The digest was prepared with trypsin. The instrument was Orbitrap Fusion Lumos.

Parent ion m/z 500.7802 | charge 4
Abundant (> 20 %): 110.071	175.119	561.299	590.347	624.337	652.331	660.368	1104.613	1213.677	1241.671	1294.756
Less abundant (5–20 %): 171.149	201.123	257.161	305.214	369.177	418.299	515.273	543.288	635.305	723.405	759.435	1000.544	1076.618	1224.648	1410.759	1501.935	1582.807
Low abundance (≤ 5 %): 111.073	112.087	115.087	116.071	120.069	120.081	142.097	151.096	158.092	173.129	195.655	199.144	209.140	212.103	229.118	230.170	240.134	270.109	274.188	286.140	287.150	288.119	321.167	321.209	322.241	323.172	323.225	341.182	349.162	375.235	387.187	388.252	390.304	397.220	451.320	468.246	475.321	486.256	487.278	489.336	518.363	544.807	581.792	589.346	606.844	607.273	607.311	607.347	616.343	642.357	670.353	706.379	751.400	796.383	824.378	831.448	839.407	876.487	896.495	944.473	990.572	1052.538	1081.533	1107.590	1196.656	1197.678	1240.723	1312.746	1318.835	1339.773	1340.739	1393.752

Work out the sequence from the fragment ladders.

Neutral mass 1999.092 Da (precursor m/z 500.7802, 4+).

y ladder as read from the C-terminus, with water plus a proton (19.018) as the base:
y1 175.119: +156.101 = R
y2 274.188: +99.069 = V
y3 375.235: +101.047 = T
y(n) 561.299: +186.064 = tentatively W, or A + D, or E + G, order unknown
y(n) 660.368: +99.069 = V
y(n) 759.435: +99.067 = V
y(n) 896.495: +137.060 = H
y(n) 1107.590: +211.095 = tentatively N + P, order unknown
y(n) 1410.759: +303.169 = tentatively F + R, order unknown
y(n) 1582.807: +172.048 = tentatively D + G, order unknown
Step from the final y ion to the whole peptide (MH+): 417.29 = L/I with the terminal +304.21

From a start of one proton (1.007), the b ions read from the N-terminal end:
b1 418.299: +417.292 = L/I with the terminal +304.21
b2 475.321: +57.022 = G
b3 590.347: +115.026 = D
b(n) 990.572: +400.225 = a gap of unknown composition
b(n) 1104.613: +114.041 = N
b(n) 1241.671: +137.058 = H
b(n) 1340.739: +99.068 = V

Across the two ladders, b 990.572 to the complement of y 1107.590: 97.06 = P

So far the sequence reads [+304.2071]-LGD{303.169}PNHVV{186.064}TVR, with masses in place of the unread parts. Each L may be isoleucine.

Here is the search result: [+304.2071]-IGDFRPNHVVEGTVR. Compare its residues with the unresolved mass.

FR accounts for the 303.169 gap (calc. 303.170).
EG accounts for the 186.064 gap (calc. 186.064).
The whole peptide comes to 1999.092 Da, against 1999.092 measured.

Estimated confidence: 99%
Labelled peaks: immonium H at 110.071, immonium H isotope at 111.073, immonium R-17 at 112.087, immonium F at 120.081, y1-17 at 158.092, internal VV-28 at 171.149, internal TV-28 at 173.129, y1 at 175.119, internal VV at 199.144, internal TV at 201.123, internal PN at 212.103, internal VE at 229.118, y2-17 at 257.161, internal EGT-18 at 270.109, y2 at 274.188, internal VEG at 286.140, internal EGT at 288.119, cleaved tag at 305.214, internal PNH at 349.162, y3 at 375.235, internal VEGT at 387.187, a1 at 390.304, b1 at 418.299, b2 at 475.321, b6-17^2+ at 487.278, internal FRPN at 515.273, y5-18 at 543.288, y5 at 561.299, b3 at 590.347, y6-18 at 642.357, y6 at 660.368, y7 at 759.435, b5-17 at 876.487, y8 at 896.495, b6 at 990.572, a7 at 1076.618, b7 at 1104.613, y10 at 1107.590, a8 at 1213.677, b8-17 at 1224.648, b8 at 1241.671, a9 at 1312.746, b9 at 1340.739, y12 at 1410.759, y14 at 1582.807